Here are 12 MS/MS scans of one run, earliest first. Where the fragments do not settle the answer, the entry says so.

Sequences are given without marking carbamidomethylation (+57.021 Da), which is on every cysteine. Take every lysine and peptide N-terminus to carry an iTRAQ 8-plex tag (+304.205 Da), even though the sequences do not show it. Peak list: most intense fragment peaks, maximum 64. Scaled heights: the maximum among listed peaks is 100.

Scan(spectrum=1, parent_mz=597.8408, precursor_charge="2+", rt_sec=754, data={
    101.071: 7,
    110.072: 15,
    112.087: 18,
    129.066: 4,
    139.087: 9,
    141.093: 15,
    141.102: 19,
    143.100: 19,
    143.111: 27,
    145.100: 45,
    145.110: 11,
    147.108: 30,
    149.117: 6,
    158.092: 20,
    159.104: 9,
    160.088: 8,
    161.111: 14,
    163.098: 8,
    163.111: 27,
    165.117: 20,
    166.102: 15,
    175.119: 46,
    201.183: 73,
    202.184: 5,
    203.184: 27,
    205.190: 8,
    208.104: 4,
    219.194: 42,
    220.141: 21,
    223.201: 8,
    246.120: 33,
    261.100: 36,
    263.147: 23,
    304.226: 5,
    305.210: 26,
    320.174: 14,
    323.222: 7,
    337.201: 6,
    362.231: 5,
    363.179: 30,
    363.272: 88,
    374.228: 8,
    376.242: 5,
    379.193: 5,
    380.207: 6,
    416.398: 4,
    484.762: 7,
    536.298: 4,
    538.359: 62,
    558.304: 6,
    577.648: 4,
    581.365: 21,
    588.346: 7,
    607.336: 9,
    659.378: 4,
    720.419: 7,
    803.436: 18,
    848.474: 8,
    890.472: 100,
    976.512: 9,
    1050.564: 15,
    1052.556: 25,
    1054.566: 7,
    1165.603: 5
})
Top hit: SGSALQATR (high, 85%)
Molecular formula: C42[13C]7H87N16[15N]O17; Calculated mass: 1193.6671 Da; Backbone bonds with an ion: 6 of 8; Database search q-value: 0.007; Protein: RING-type E3 ubiquitin transferase (PCOR1329_LOCUS54290, A0ABN9V3U1); Neutral mass: 1193.667 Da; Order not shown by the fragments: G2-S3, A7-T8
Annotation:
- y1, 175.119
- y5, 588.346
- y6, 659.378
- y8, 803.436
- b3, 536.298
- b4, 607.336
- b5, 720.419
- b6, 848.474
- y1-NH3, 158.092
- Imm-Q, 101.071
- Imm-R-NH3, 112.087
- cleaved tag, 305.210

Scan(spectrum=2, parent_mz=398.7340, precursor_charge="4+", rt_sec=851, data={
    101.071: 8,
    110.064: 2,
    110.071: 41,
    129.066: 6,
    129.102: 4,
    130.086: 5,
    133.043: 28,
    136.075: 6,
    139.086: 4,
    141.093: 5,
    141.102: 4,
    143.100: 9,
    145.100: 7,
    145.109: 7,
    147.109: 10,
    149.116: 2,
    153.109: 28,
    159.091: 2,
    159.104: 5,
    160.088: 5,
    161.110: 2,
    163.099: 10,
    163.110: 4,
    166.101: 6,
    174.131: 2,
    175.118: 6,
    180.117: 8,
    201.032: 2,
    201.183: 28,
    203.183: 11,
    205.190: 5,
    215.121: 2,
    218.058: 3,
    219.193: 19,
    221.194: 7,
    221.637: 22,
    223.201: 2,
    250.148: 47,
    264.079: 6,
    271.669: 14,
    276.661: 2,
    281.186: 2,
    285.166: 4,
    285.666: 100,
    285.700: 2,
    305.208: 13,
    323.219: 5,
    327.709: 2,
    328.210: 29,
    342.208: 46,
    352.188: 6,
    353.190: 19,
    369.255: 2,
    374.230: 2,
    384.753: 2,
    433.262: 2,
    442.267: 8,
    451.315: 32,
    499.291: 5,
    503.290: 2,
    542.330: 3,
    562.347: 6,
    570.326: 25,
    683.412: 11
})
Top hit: HGALLCGQK (low, 50%)
Neutral mass: 1590.907 Da
Annotation:
- y1, 451.315
- b1, 442.267
- b1(2+), 221.637
- b2, 499.291
- b2(2+), 250.148
- b3, 570.326
- b3(2+), 285.666
- b4, 683.412
- b4(2+), 342.208
- y2-NH3, 562.347
- b3-H2O(2+), 276.661
- a3, 542.330
- internal-GA, 129.066
- internal-CG, 218.058
- Imm-Q, 101.071
- Imm-H, 110.071
- Imm-C(cam), 133.043
- cleaved tag, 305.208

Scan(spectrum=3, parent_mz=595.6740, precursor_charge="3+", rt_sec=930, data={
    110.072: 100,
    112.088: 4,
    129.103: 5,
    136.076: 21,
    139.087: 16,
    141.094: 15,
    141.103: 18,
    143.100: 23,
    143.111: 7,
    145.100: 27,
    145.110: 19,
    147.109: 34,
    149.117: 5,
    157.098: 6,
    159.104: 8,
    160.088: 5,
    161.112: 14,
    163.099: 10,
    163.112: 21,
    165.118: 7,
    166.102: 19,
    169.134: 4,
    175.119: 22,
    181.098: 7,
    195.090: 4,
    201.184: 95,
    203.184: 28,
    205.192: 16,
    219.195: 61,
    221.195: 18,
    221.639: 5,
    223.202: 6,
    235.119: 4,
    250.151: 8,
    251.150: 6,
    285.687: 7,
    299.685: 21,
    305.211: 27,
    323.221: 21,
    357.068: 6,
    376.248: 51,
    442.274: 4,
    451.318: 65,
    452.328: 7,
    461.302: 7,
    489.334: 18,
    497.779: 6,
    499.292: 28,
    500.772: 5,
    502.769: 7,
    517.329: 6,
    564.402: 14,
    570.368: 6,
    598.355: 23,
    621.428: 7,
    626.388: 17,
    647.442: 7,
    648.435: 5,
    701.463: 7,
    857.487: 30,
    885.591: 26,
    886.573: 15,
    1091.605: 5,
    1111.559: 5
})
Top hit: no confident match
Neutral mass: 1784.000 Da

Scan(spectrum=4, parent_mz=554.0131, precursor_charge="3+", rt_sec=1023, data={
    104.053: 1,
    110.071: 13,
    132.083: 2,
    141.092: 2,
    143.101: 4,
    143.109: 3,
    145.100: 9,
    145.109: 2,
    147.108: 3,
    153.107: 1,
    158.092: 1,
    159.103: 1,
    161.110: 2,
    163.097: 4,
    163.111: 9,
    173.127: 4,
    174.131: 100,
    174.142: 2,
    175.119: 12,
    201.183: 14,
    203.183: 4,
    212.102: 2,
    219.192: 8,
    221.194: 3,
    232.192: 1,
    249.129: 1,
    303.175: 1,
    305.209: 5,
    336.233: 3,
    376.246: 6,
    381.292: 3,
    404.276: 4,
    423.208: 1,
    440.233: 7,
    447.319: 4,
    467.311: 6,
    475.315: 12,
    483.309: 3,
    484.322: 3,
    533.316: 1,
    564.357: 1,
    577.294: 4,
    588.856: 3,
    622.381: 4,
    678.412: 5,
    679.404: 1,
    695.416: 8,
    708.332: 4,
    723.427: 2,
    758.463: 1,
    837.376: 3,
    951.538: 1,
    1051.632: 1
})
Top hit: VEKPNPVLR (low, 50%)
Neutral mass: 1659.017 Da
Annotation:
- y1, 175.119
- y4, 484.322
- y6, 695.416
- y7(2+), 564.357
- b1, 404.276
- b2, 533.316
- b3(2+), 483.309
- b5(2+), 588.856
- y1-NH3, 158.092
- b7-NH3(2+), 678.412
- cleaved tag, 305.209

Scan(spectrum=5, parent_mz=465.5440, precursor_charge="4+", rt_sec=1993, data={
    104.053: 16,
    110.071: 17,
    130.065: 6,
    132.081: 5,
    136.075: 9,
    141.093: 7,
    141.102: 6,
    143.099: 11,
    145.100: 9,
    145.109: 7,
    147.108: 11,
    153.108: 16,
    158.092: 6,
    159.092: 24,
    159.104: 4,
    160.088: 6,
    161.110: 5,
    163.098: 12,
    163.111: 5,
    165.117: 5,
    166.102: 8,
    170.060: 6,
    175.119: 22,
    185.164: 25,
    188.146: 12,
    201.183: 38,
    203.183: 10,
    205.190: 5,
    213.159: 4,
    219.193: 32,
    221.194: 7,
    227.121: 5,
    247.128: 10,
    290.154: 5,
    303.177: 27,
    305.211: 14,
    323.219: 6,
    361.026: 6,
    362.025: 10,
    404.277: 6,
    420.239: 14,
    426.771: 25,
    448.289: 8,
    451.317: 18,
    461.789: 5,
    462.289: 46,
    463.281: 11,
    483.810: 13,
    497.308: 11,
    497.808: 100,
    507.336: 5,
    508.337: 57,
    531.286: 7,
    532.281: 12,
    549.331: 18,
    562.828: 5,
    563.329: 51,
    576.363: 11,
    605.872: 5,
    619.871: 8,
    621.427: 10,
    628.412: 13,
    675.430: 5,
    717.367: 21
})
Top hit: DKAAMLLGK (very high, 98%)
Molecular formula: C62[13C]21H147N20[15N]3O21S; Calculated mass: 1858.1478 Da; Backbone bonds with an ion: 8 of 8; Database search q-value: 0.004; Neutral mass: 1858.147 Da; Order not shown by the fragments: none
Annotation:
- y1, 451.317
- y2, 508.337
- y3, 621.427
- b1, 420.239
- b2(2+), 426.771
- b3(2+), 462.289
- b4(2+), 497.808
- b5(2+), 563.329
- b6(2+), 619.871
- Imm-M, 104.053
- cleaved tag, 305.211

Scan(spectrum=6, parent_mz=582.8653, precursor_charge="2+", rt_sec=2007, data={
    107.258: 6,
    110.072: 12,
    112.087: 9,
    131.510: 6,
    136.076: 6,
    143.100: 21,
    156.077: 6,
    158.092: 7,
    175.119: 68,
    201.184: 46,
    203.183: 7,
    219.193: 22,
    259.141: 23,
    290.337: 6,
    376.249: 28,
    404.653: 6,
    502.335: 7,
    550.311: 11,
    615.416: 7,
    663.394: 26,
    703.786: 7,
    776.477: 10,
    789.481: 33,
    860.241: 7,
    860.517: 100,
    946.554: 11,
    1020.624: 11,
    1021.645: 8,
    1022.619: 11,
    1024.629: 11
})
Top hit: ASSLLLTR (moderate, 80%)
Neutral mass: 1163.716 Da
Annotation:
- y1, 175.119
- y4, 502.335
- y5, 615.416
- y7, 789.481
- b1, 376.249
- b3, 550.311
- b4, 663.394
- b5, 776.477
- y1-NH3, 158.092
- y2-NH3, 259.141
- Imm-R-NH3, 112.087

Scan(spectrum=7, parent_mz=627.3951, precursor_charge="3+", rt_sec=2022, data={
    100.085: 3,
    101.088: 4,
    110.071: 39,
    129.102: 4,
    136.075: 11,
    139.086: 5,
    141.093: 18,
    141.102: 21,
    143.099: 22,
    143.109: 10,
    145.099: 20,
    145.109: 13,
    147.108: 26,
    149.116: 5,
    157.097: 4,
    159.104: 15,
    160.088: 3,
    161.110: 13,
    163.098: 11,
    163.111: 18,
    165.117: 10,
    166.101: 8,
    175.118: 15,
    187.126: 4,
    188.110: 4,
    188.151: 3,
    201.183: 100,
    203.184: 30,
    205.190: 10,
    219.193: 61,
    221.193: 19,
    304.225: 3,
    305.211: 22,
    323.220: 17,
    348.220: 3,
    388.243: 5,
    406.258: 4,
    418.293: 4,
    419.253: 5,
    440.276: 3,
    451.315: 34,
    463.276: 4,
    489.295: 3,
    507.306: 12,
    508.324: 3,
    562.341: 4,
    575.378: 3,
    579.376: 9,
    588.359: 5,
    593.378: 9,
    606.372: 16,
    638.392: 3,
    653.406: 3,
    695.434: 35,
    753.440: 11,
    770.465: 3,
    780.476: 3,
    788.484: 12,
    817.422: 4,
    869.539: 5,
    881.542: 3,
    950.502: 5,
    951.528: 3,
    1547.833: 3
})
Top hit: TTVFKPFK (moderate, 80%)
Neutral mass: 1879.163 Da
Annotation:
- y1, 451.315
- y3, 695.434
- y3(2+), 348.220
- b1, 406.258
- b2, 507.306
- b3, 606.372
- b4, 753.440
- b5(2+), 593.378
- b2-H2O, 489.295
- b3-H2O, 588.359
- cleaved tag, 305.211

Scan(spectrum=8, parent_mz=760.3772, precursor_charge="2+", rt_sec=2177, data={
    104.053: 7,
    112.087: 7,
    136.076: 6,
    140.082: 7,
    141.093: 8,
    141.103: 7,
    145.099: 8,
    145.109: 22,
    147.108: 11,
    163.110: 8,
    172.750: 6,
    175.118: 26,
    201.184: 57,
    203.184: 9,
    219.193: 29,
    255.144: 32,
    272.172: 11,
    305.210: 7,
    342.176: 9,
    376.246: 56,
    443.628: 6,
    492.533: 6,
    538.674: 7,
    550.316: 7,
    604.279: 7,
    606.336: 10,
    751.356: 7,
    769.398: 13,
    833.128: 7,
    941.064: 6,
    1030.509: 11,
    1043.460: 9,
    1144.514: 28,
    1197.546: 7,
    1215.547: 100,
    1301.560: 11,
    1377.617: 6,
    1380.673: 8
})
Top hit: ATEYFNMSPR (very high, 98%)
Molecular formula: C60[13C]7H102N17[15N]O20S; Calculated mass: 1518.7444 Da; Backbone bonds with an ion: 8 of 9; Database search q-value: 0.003; Protein: Fanconi-associated nuclease (PCOR1329_LOCUS79465, A0ABN9XSQ4); Neutral mass: 1518.740 Da; Order not shown by the fragments: M7-S8
Annotation:
- y1, 175.118
- y2, 272.172
- y5, 604.279
- y6, 751.356
- y8, 1043.460
- y9, 1144.514
- b1, 376.246
- b3, 606.336
- b4, 769.398
- b6, 1030.509
- y2-NH3, 255.144
- y3-NH3, 342.176
- Imm-M, 104.053
- Imm-R-NH3, 112.087
- Imm-Y, 136.076
- cleaved tag, 305.210

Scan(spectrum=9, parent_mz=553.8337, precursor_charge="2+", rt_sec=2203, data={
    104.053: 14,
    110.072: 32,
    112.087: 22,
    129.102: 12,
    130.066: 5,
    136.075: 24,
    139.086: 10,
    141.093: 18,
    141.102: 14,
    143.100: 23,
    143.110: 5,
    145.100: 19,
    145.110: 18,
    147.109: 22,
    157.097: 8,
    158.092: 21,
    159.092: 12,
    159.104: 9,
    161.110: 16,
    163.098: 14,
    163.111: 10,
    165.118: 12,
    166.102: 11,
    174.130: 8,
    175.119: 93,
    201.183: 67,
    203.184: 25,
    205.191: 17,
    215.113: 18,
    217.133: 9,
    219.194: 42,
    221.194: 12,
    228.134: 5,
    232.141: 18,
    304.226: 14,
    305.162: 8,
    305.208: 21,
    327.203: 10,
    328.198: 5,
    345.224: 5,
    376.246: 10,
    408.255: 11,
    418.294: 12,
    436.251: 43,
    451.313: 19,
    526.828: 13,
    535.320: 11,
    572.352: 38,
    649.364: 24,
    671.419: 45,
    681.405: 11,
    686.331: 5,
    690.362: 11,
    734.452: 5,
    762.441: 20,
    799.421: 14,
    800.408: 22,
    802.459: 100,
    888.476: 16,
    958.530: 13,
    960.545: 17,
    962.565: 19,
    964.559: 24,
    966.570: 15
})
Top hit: MVGGLIGR (high, 90%)
Molecular formula: C41[13C]7H87N14[15N]O12S; Calculated mass: 1105.6585 Da; Backbone bonds with an ion: 6 of 7; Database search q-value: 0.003; Protein: K Homology domain-containing protein (PCOR1329_LOCUS43218, A0ABN9U0A6); Neutral mass: 1105.653 Da; Order not shown by the fragments: none
Annotation:
- y1, 175.119
- y2, 232.141
- y3, 345.224
- y6, 572.352
- y7, 671.419
- b1, 436.251
- b2, 535.320
- b4, 649.364
- b5, 762.441
- y1-NH3, 158.092
- y2-NH3, 215.113
- y3-NH3, 328.198
- a1, 408.255
- a5, 734.452
- internal-GGL, 228.134
- internal-VGGL, 327.203
- Imm-M, 104.053
- Imm-R-NH3, 112.087

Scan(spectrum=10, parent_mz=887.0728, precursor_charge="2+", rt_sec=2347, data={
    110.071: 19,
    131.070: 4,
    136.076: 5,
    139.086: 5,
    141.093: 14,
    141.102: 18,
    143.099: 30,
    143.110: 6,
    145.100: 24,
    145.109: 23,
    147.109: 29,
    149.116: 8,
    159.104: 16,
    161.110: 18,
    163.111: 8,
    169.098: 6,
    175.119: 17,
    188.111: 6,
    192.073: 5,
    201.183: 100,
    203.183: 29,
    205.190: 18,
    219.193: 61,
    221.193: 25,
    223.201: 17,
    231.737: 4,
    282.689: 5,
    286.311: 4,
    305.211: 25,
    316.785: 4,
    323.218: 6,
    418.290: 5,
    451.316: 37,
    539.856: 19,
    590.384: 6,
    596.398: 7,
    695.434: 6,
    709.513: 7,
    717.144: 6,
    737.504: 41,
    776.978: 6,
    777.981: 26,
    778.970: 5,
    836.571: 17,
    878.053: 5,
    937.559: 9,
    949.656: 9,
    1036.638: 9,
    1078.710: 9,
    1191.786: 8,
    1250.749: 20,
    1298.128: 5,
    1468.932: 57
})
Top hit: KVLELMK (moderate, 75%)
Neutral mass: 1772.131 Da
Annotation:
- y1, 451.316
- y3, 695.434
- y5, 937.559
- y6, 1036.638
- b1, 737.504
- b2, 836.571
- b3, 949.656
- b4, 1078.710
- b4(2+), 539.856
- b5, 1191.786
- b5(2+), 596.398
- a1, 709.513
- precursor-H2O(2+), 878.053
- cleaved tag, 305.211

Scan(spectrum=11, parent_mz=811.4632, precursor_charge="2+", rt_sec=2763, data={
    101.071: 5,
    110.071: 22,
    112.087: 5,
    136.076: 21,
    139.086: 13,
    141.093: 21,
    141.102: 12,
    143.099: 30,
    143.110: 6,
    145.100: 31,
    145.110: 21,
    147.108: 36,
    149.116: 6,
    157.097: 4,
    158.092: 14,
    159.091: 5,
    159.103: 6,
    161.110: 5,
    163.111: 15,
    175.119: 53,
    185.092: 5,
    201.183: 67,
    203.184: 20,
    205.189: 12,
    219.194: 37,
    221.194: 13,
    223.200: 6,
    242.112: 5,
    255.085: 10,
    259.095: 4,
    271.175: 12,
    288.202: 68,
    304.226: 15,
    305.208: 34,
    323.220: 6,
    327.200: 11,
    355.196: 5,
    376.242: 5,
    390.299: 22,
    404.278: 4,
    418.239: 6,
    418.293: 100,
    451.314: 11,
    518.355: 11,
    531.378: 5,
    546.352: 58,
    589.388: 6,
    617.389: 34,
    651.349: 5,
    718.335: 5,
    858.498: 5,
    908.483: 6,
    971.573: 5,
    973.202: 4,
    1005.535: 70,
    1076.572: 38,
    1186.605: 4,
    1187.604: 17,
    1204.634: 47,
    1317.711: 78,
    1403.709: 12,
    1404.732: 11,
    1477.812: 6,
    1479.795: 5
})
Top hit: LQAPSGIYAEIR (high, 95%)
Molecular formula: C66[13C]7H120N19[15N]O21; Calculated mass: 1620.9142 Da; Backbone bonds with an ion: 8 of 11; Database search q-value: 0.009; Protein: Uncharacterized protein (PCOR1329_LOCUS55018, A0ABN9V901); Neutral mass: 1620.912 Da; Order not shown by the fragments: S5-G6, Y8-E10
Annotation:
- y1, 175.119
- y2, 288.202
- y5, 651.349
- y8, 908.483
- y9, 1005.535
- y10, 1076.572
- y11, 1204.634
- b1, 418.293
- b2, 546.352
- b3, 617.389
- b6, 858.498
- b7, 971.573
- y1-NH3, 158.092
- y2-NH3, 271.175
- y11-H2O, 1186.605
- y11-NH3, 1187.604
- b10-NH3, 1317.711
- a1, 390.299
- a2, 518.355
- internal-PS-CO, 157.097
- internal-PS, 185.092
- internal-PSG, 242.112
- internal-PSGI, 355.196
- Imm-Q, 101.071
- Imm-R-NH3, 112.087
- Imm-Y, 136.076

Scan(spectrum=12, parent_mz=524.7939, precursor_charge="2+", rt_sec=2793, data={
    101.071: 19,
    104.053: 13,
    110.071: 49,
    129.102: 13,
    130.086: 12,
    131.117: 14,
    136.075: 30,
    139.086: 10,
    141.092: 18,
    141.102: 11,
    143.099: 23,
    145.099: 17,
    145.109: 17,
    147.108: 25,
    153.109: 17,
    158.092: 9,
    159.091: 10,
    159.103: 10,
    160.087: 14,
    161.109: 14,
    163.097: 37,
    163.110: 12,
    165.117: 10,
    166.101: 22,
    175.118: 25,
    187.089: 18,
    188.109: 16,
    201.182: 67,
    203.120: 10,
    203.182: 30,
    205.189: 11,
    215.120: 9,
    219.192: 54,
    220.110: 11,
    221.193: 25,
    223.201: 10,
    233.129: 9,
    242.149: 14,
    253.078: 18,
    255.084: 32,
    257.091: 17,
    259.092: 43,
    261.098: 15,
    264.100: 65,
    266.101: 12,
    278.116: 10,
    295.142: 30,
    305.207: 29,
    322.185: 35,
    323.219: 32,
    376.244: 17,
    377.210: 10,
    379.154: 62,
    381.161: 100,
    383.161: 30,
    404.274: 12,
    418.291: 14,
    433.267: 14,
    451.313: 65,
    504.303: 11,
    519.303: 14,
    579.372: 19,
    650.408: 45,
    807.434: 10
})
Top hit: unassigned
Neutral mass: 1047.573 Da

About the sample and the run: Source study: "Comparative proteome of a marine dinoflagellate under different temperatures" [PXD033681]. Sample: Prorocentrum donghaiense. The study asks how temperature changes the proteome of the marine dinoflagellate Prorocentrum donghaiense. Cultures were acclimated semi-continuously at 19, 22, 25 and 28 °C, and two biological replicates per temperature were combined in one iTRAQ 8-plex set that was fractionated before LC-MS/MS. Conditions of this sample: material: cells; medium: K medium in filtered seawater (30 psu); itraq mix: 19, 22, 25 and 28 °C, two biological replicates each. Proteins were cut into peptides with trypsin. Mass spectrometer: Q Exactive. Fragmentation method: HCD.